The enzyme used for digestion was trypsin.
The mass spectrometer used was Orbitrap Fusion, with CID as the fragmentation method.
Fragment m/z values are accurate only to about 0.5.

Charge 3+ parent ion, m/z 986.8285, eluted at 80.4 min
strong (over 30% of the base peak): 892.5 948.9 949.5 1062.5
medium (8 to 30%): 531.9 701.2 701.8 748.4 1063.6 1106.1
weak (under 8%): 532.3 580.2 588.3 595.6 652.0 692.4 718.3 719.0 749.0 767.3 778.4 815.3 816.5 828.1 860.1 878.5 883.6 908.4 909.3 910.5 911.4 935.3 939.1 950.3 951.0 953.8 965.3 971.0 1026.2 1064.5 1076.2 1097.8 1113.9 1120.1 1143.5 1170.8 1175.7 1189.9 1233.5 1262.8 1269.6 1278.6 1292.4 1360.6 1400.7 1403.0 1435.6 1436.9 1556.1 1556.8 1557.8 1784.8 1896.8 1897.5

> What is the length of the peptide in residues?
A total of 23 residues.

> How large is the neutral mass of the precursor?
(m/z − 1.00728) × 3 = 2957.464 Da.

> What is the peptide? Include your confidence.
[TMT6plex]-HDADVTAFGYEYGQLPGC[Carbamidomethyl]PAGFK[TMT6plex], secure, 99%

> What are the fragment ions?
531.9 y8^2+ | 580.2 y3 | 588.3 y9^2+ | 718.3 b11^2+ | 748.4 y5 | 767.3 b5 | 892.5 b14^2+ | 911.4 a7 | 948.9 b15^2+ | 1062.5 y8 | 1063.6 y8 isotope | 1106.1 b18^2+ | 1143.5 b9 | 1175.7 y9 | 1189.9 b20^2+ | 1278.6 a10 | 1360.6 y11 | 1435.6 b11 | 1896.8 b15

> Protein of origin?
5'-methylthioadenosine/S-adenosylhomocysteine nucleosidase (mtnN, P0AF14), residues 98 to 120.

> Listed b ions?
b5, b9, b11, b14, b15, b18 and b20.